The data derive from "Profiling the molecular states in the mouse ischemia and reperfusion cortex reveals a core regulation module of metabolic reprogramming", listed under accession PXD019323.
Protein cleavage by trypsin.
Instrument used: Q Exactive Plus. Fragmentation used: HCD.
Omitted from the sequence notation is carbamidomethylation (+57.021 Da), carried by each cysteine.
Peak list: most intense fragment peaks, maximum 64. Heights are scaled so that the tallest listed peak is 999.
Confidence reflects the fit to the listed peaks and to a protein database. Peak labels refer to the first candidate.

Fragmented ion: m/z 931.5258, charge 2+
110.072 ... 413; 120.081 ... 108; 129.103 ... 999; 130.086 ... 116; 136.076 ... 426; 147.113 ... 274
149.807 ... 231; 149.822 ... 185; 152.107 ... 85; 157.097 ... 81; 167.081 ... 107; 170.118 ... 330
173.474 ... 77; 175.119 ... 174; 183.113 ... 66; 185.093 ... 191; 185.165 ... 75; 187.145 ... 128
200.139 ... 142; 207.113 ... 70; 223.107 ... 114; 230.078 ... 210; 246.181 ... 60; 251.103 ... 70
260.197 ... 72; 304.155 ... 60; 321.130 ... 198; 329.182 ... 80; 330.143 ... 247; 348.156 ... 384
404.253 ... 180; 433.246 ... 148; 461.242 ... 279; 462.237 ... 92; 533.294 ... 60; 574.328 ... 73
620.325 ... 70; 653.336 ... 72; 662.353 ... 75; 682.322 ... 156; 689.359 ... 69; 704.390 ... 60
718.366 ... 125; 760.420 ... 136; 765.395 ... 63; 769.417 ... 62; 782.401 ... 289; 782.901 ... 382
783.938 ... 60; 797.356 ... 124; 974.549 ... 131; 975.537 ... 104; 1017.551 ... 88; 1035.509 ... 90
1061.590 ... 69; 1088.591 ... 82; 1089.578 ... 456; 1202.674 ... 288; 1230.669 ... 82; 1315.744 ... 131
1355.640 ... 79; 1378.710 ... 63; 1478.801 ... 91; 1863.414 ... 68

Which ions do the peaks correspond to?
129.103 → y1-H2O
130.086 → y1-NH3
136.076 → imm Y
147.113 → y1
183.113 → b2-NH3
200.139 → b2
246.181 → y2
330.143 → internal PSY-H2O
348.156 → internal PSY
404.253 → y4
461.242 → internal PSYL
533.294 → y5
574.328 → internal PSYLI
760.420 → y7
974.549 → y8
1089.578 → y9
1202.674 → y10
1315.744 → y11
1478.801 → y12

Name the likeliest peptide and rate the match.
AKPSYLIDK(hib)NLESAVK (prob. 90%)